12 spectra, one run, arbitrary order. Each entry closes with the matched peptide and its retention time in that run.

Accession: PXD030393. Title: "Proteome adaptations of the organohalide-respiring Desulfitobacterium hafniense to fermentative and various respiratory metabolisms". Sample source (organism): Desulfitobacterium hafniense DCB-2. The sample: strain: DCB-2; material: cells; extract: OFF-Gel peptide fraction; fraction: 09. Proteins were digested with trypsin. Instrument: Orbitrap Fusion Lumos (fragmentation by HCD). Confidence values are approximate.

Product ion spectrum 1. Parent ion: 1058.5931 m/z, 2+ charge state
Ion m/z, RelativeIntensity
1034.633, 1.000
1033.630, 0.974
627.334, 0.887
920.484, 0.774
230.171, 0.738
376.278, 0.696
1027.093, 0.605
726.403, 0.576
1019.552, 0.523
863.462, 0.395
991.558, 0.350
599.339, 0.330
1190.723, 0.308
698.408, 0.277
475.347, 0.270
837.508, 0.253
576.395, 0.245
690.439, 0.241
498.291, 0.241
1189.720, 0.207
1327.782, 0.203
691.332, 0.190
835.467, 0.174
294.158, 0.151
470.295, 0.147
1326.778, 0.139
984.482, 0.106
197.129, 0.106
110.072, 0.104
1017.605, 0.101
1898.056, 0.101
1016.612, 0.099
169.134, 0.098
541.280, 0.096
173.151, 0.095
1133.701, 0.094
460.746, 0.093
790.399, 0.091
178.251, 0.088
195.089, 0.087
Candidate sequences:
- [+229.1629]-M[+15.9949]GQEVHGVPVFNTVK[+229.1629] (prob. 99%)
Annotated peaks: 110.072 [H immonium]; 230.171 [intact tag]; 294.158 [internal-VHG]; 376.278 [y1]; 475.347 [y2]; 498.291 [b3-CH4SO]; 576.395 [y3]; 627.334 [b4-CH4SO]; 690.439 [y4]; 691.332 [b4]; 726.403 [b5-CH4SO]; 790.399 [b5]; 837.508 [y5]; 863.462 [b6-CH4SO]; 920.484 [b7-CH4SO]; 984.482 [b7]; 1016.612 [y7-NH3]; 1019.552 [b8-CH4SO]; 1033.630 [y7]; 1034.633 [y7 isotope]; 1189.720 [y9]; 1326.778 [y10]; 1327.782 [y10 isotope]
Recorded at 80.4 min

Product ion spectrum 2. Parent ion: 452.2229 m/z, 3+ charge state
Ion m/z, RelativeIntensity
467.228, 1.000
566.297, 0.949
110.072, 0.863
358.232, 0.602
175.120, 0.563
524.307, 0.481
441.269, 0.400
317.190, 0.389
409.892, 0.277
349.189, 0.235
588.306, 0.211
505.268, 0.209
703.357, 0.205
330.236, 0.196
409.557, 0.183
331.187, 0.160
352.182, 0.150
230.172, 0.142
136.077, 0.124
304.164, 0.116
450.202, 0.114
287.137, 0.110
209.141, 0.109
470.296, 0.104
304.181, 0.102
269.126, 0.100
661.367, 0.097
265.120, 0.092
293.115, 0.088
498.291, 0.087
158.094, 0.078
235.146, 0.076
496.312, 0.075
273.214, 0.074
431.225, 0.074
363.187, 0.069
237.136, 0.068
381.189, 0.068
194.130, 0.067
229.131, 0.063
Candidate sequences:
- [+229.1629]-QM[+15.9949]M[+15.9949]HVYER (prob. 99%)
Annotated peaks: 110.072 [H immonium]; 136.077 [Y immonium]; 158.094 [y1-NH3]; 175.120 [y1]; 209.141 [internal-HV-CO]; 230.172 [intact tag]; 237.136 [internal-HV]; 265.120 [internal-YE-CO]; 287.137 [y2-NH3]; 293.115 [internal-YE]; 304.164 [y2]; 330.236 [a1]; 352.182 [y5²⁺]; 358.232 [b1]; 441.269 [b2-CH4SO]; 450.202 [y3-NH3]; 467.228 [y3]; 505.268 [b2]; 566.297 [y4]; 588.306 [b3-CH4SO]; 703.357 [y5]
Recorded at 39.5 min

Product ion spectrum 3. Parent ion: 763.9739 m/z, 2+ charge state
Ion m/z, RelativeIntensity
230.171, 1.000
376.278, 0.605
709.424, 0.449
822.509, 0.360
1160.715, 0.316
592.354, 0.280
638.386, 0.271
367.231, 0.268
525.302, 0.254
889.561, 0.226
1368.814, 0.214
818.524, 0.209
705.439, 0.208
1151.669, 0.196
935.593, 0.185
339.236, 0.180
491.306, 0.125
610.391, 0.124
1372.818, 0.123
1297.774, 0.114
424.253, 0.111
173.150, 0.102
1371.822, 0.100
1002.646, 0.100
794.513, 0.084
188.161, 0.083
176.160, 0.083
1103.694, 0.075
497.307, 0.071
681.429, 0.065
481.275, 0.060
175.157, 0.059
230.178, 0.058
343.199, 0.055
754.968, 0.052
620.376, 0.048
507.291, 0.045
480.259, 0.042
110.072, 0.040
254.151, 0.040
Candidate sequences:
- [+229.1629]-HGTLALITDK[+229.1629] (prob. 99%)
Annotated peaks: 110.072 [H immonium]; 230.171 [intact tag]; 339.236 [a1]; 343.199 [internal-GTLA]; 367.231 [b1]; 376.278 [y1]; 424.253 [b2]; 491.306 [y2]; 497.307 [a3]; 507.291 [b3-H2O]; 525.302 [b3]; 592.354 [y3]; 610.391 [a4]; 620.376 [b4-H2O]; 638.386 [b4]; 681.429 [a5]; 705.439 [y4]; 709.424 [b5]; 754.968 [precursor-H2O²⁺]; 794.513 [a6]; 818.524 [y5]; 822.509 [b6]; 889.561 [y6]; 935.593 [b7]; 1002.646 [y7]; 1103.694 [y8]; 1151.669 [b9]; 1160.715 [y9]
Recorded at 79.6 min

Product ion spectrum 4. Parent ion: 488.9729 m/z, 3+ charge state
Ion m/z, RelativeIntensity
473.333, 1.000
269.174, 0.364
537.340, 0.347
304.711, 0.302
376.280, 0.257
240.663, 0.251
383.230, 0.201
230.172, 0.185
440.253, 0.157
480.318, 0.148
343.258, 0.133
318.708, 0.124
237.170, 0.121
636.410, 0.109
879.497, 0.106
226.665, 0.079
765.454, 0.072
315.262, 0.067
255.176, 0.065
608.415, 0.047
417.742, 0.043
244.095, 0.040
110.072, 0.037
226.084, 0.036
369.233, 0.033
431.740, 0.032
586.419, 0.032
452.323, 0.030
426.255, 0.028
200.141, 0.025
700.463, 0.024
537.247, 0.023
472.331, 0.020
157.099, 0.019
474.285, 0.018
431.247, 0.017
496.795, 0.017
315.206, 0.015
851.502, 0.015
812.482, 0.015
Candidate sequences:
- [+229.1629]-IHGVENLPK[+229.1629] (prob. 99%)
Annotated peaks: 110.072 [H immonium]; 157.099 [internal-GV]; 226.084 [internal-EN-H2O]; 230.172 [intact tag]; 237.170 [y2²⁺]; 240.663 [b2²⁺]; 244.095 [internal-EN]; 269.174 [b3²⁺]; 315.262 [a1]; 318.708 [b4²⁺]; 343.258 [b1]; 376.280 [y1]; 383.230 [b5²⁺]; 431.247 [b6-H2O²⁺]; 431.740 [b6-NH3²⁺]; 440.253 [b6²⁺]; 452.323 [a2]; 473.333 [y2]; 480.318 [b2]; 496.795 [b7²⁺]; 537.340 [b3]; 586.419 [y3]; 608.415 [a4]; 636.410 [b4]; 700.463 [y4]; 765.454 [b5]; 812.482 [y5-NH3]; 851.502 [a6]; 879.497 [b6]
Recorded at 71.2 min

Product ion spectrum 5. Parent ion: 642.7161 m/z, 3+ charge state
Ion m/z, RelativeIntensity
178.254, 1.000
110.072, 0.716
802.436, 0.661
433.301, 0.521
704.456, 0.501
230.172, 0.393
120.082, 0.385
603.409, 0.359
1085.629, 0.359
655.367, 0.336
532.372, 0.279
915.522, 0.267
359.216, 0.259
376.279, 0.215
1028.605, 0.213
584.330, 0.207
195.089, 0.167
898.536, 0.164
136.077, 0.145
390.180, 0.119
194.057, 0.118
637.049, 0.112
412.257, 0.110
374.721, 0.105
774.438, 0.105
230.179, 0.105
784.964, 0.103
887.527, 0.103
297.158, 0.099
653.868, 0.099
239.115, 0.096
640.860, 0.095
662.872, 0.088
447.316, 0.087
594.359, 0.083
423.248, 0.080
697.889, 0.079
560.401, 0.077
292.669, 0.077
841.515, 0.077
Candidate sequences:
- [+229.1629]-EPQAFLLGHTAVGK[+229.1629] (prob. 99%)
Annotated peaks: 110.072 [H immonium]; 120.082 [F immonium]; 195.089 [internal-GH]; 230.172 [intact tag]; 239.115 [internal-HT]; 297.158 [internal-PQA]; 359.216 [b1]; 376.279 [y1]; 412.257 [y6-H2O²⁺]; 433.301 [y2]; 532.372 [y3]; 584.330 [b3]; 603.409 [y4]; 655.367 [b4]; 697.889 [b11²⁺]; 704.456 [y5]; 774.438 [a5]; 802.436 [b5]; 841.515 [y6]; 887.527 [a6]; 898.536 [y7]; 915.522 [b6]; 1028.605 [b7]; 1085.629 [b8]
Recorded at 88.7 min

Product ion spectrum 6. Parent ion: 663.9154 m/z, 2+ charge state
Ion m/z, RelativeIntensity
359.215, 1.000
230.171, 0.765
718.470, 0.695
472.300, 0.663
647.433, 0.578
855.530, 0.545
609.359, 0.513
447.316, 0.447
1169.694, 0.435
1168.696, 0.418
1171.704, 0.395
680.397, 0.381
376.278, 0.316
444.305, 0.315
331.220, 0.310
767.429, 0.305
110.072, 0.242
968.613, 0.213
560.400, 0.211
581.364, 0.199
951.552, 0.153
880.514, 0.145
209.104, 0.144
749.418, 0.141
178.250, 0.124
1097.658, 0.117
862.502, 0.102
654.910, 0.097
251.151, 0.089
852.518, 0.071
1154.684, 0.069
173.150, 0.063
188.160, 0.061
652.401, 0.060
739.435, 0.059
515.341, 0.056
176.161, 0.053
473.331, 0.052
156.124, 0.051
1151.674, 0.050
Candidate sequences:
- [+229.1629]-EIHASIAK[+229.1629] (prob. 99%)
Annotated peaks: 110.072 [H immonium]; 209.104 [internal-HA]; 230.171 [intact tag]; 251.151 [internal-IH]; 331.220 [a1]; 359.215 [b1]; 376.278 [y1]; 444.305 [a2]; 447.316 [y2]; 472.300 [b2]; 560.400 [y3]; 581.364 [a3]; 609.359 [b3]; 647.433 [y4]; 652.401 [a4]; 654.910 [precursor-H2O²⁺]; 680.397 [b4]; 718.470 [y5]; 739.435 [a5]; 749.418 [b5-H2O]; 767.429 [b5]; 852.518 [a6]; 855.530 [y6]; 862.502 [b6-H2O]; 880.514 [b6]; 951.552 [b7]; 968.613 [y7]
Recorded at 64.4 min

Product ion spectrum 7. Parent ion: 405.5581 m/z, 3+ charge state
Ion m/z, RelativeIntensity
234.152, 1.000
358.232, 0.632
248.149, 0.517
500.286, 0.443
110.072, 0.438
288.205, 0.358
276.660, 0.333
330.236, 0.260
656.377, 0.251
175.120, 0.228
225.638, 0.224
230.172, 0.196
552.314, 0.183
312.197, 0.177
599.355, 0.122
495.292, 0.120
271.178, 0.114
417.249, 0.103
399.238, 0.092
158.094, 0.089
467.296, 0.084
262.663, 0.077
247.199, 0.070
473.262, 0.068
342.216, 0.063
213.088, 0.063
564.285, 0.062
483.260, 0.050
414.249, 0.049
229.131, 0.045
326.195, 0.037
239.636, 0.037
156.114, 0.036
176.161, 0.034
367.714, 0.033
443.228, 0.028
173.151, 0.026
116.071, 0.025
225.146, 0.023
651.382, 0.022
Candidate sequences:
- [+229.1629]-QHGVM[+15.9949]ELR (prob. 99%)
Annotated peaks: 110.072 [H immonium]; 158.094 [y1-NH3]; 175.120 [y1]; 230.172 [intact tag]; 239.636 [b2-NH3²⁺]; 248.149 [b2²⁺]; 271.178 [y2-NH3]; 276.660 [b3²⁺]; 288.205 [y2]; 326.195 [b4²⁺]; 330.236 [a1]; 358.232 [b1]; 399.238 [y3-H2O]; 417.249 [y3]; 467.296 [a2]; 495.292 [b2]; 500.286 [y4-CH4SO]; 552.314 [b3]; 564.285 [y4]; 599.355 [y5-CH4SO]; 651.382 [b4]; 656.377 [y6-CH4SO]
Recorded at 45.0 min

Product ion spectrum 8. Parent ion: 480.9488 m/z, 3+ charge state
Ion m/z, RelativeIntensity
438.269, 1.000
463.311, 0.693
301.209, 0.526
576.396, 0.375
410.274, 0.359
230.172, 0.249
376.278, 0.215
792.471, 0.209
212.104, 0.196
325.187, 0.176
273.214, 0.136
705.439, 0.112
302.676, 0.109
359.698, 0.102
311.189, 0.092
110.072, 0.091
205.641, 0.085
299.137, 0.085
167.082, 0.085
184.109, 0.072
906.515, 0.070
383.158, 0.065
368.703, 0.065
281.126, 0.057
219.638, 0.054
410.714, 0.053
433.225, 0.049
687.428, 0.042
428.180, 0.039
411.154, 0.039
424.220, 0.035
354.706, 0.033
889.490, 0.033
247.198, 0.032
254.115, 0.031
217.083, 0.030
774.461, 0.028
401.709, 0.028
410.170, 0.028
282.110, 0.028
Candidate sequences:
- [+229.1629]-AHPNSELSK[+229.1629] (prob. 99%)
Annotated peaks: 110.072 [H immonium]; 184.109 [internal-PN-CO]; 212.104 [internal-PN]; 217.083 [internal-SE]; 219.638 [b2²⁺]; 230.172 [intact tag]; 273.214 [a1]; 281.126 [internal-PNS-H2O]; 299.137 [internal-PNS]; 301.209 [b1]; 325.187 [b4²⁺]; 359.698 [b5-H2O²⁺]; 368.703 [b5²⁺]; 376.278 [y1]; 410.274 [a2]; 424.220 [b6-H2O²⁺]; 428.180 [internal-PNSE]; 433.225 [b6²⁺]; 438.269 [b2]; 463.311 [y2]; 576.396 [y3]; 687.428 [y4-H2O]; 705.439 [y4]; 774.461 [y5-H2O]; 792.471 [y5]; 889.490 [y6-NH3]; 906.515 [y6]
Recorded at 52.2 min

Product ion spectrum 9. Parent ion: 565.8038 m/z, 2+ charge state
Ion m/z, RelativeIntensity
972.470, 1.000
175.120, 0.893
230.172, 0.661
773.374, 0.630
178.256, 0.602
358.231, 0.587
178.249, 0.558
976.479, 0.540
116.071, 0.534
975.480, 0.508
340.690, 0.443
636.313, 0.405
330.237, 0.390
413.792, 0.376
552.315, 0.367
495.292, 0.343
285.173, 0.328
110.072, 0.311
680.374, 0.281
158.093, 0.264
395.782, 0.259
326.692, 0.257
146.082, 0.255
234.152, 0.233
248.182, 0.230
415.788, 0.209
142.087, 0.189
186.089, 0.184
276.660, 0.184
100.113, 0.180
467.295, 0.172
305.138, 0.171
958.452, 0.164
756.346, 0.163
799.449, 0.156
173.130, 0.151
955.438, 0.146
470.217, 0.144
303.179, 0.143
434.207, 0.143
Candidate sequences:
- [+229.1629]-QHGQFER (prob. 95%)
Annotated peaks: 110.072 [H immonium]; 158.093 [y1-NH3]; 175.120 [y1]; 230.172 [intact tag]; 330.237 [a1]; 340.690 [b4²⁺]; 358.231 [b1]; 434.207 [y3-NH3]; 467.295 [a2]; 470.217 [internal-HGQF]; 495.292 [b2]; 552.315 [b3]; 636.313 [y5]; 680.374 [b4]; 756.346 [y6-NH3]; 773.374 [y6]
Recorded at 37.8 min

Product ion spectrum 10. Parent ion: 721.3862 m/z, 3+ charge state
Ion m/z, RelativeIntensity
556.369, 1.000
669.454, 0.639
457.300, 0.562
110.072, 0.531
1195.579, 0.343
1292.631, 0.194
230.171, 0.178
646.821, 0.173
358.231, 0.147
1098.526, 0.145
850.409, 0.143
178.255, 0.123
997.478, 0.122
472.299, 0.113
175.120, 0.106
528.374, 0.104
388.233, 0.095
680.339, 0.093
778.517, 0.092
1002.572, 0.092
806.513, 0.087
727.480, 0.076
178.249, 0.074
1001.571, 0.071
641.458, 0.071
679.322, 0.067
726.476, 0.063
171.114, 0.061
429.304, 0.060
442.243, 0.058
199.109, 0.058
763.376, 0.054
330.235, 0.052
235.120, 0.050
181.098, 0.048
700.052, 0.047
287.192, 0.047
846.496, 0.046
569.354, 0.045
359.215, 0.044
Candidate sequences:
- [+229.1629]-GAVVIHPPTFSM[+15.9949]YEAAAR (prob. 99%)
Annotated peaks: 110.072 [H immonium]; 171.114 [internal-AV]; 175.120 [y1]; 181.098 [internal-PT-H2O]; 199.109 [internal-PT]; 230.171 [intact tag]; 235.120 [internal-HP]; 287.192 [b1]; 330.235 [a2]; 358.231 [b2]; 388.233 [y4]; 429.304 [a3]; 457.300 [b3]; 528.374 [a4]; 556.369 [b4]; 641.458 [a5]; 669.454 [b5]; 680.339 [y6]; 700.052 [precursor-CH4SO³⁺]; 763.376 [y7-CH4SO]; 778.517 [a6]; 806.513 [b6]; 850.409 [y8-CH4SO]; 997.478 [y9-CH4SO]; 1098.526 [y10-CH4SO]; 1195.579 [y11-CH4SO]; 1292.631 [y12-CH4SO]
Recorded at 86.3 min

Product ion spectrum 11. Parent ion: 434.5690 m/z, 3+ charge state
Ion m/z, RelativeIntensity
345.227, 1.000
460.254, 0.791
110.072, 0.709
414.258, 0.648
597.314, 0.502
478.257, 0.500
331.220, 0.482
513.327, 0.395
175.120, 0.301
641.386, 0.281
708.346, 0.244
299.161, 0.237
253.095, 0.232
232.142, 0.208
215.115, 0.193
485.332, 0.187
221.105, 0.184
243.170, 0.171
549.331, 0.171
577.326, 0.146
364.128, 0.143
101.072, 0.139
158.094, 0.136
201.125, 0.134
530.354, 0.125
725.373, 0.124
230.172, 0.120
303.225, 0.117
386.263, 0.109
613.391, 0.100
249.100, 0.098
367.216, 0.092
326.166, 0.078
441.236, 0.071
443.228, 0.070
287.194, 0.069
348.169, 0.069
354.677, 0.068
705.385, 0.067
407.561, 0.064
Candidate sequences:
- [+229.1629]-TM[+15.9949]VQHDIGR (prob. 99%)
Annotated peaks: 101.072 [Q immonium]; 110.072 [H immonium]; 158.094 [y1-NH3]; 175.120 [y1]; 215.115 [y2-NH3]; 230.172 [intact tag]; 232.142 [y2]; 253.095 [internal-HD]; 299.161 [y5²⁺]; 303.225 [a1]; 331.220 [b1]; 345.227 [y3]; 354.677 [y6-NH3²⁺]; 414.258 [b2-CH4SO]; 443.228 [y4-NH3]; 460.254 [y4]; 478.257 [b2]; 513.327 [b3-CH4SO]; 549.331 [a3]; 577.326 [b3]; 597.314 [y5]; 641.386 [b4-CH4SO]; 705.385 [b4]; 708.346 [y6-NH3]; 725.373 [y6]
Recorded at 47.0 min

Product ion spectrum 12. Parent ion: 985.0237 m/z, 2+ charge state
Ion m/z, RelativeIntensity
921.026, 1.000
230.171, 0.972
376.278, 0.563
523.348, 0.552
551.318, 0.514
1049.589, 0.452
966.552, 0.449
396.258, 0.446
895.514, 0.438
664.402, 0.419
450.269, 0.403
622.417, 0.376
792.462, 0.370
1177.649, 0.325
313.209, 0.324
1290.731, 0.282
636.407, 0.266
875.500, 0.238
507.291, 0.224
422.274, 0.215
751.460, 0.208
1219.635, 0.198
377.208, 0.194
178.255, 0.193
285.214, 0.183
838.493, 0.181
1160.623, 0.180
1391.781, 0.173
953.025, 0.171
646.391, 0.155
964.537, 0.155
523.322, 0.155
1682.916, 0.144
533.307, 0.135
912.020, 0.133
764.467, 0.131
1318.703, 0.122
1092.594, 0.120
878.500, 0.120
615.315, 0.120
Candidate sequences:
- [+229.1629]-M[+15.9949]HTIQM[+15.9949]AGSEVFK[+229.1629] (prob. 99%)
Annotated peaks: 230.171 [intact tag]; 376.278 [y1]; 377.208 [b1]; 450.269 [b2-CH4SO]; 523.348 [y2]; 551.318 [b3-CH4SO]; 615.315 [b3]; 622.417 [y3]; 664.402 [b4-CH4SO]; 751.460 [y4]; 792.462 [b5-CH4SO]; 838.493 [y5]; 895.514 [y6]; 953.025 [precursor-CH4SO²⁺]; 966.552 [y7]; 1049.589 [y8-CH4SO]; 1177.649 [y9-CH4SO]; 1290.731 [y10-CH4SO]; 1391.781 [y11-CH4SO]
Recorded at 70.4 min